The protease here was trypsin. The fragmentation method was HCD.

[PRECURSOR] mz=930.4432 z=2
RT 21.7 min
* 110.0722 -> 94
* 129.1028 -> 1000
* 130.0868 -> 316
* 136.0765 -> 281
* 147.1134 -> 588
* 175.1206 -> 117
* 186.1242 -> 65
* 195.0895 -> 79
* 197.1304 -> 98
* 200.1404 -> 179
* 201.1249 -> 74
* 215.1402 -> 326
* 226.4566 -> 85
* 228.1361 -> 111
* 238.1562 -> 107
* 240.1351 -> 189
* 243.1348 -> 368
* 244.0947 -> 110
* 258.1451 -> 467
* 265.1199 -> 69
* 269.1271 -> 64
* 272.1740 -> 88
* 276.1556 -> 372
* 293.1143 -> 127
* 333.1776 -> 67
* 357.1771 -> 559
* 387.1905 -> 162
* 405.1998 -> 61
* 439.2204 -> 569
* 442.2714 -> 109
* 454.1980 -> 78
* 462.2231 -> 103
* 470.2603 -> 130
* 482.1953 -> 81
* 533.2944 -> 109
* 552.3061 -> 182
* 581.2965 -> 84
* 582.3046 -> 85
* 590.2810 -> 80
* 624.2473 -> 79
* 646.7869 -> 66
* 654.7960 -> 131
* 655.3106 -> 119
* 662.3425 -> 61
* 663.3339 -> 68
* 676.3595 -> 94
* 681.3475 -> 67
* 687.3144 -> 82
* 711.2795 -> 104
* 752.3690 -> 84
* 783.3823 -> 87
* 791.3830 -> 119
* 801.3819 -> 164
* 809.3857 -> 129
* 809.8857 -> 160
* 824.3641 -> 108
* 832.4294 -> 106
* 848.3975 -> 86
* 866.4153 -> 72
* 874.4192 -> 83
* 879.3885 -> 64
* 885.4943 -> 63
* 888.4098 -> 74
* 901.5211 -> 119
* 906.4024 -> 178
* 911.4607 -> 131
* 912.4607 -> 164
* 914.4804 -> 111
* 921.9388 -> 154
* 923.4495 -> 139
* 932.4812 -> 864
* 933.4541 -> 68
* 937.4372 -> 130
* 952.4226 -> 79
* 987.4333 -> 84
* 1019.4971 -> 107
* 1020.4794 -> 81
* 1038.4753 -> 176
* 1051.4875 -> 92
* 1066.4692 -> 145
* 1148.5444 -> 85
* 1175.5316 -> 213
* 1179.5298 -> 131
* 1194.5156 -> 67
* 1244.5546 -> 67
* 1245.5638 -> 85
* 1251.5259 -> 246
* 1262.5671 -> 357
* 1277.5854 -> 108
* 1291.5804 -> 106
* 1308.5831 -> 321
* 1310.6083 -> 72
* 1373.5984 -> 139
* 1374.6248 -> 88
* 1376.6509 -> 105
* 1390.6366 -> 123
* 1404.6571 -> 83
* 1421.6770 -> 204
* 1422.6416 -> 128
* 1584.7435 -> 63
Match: IENLQSHDNQEIYEK (prob. 0.99)
Calculated monoisotopic mass: 1858.8697 Da
Mass error: +1.1 ppm
Explained intensity: 62%
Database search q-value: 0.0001
Observed mass: 1858.872 Da
Residues the ladder does not order: I1-E2
Peak annotations: y1 (147.1134) | y2 (276.1556) | y3 (439.2204) | y4 (552.3061) | y5 (681.3475) | y7 (923.4495) | y7++ (462.2231) | y8 (1038.4753) | y9 (1175.5316) | y10 (1262.5671) | y11 (1390.6366) | y12++ (752.3690) | y13++ (809.3857) | b2 (243.1348) | b3 (357.1771) | b4 (470.2603) | b8 (937.4372) | b9 (1051.4875) | b10 (1179.5298) | b10++ (590.2810) | b11 (1308.5831) | b11++ (654.7960) | b12 (1421.6770) | b13 (1584.7435) | y1-H2O (129.1028) | y1-NH3 (130.0868) | y2-H2O (258.1451) | y5-H2O (663.3339) | y6-H2O (791.3830) | y8-H2O (1020.4794) | y10-H2O (1244.5546) | y11-NH3 (1373.5984) | y11-NH3++ (687.3144) | b5-NH3 (581.2965) | b11-NH3 (1291.5804) | b12-NH3 (1404.6571) | b14-H2O++ (848.3975) | a2 (215.1402) | parent-NH3++ (921.9388) | internal NL-CO (200.1404) | internal NL (228.1361) | internal EN (244.0947) | internal YE-CO (265.1199) | internal YE (293.1143) | immonium H (110.0722) | immonium Y (136.0765) | y13++ isotope (809.8857) | y10-H2O isotope (1245.5638)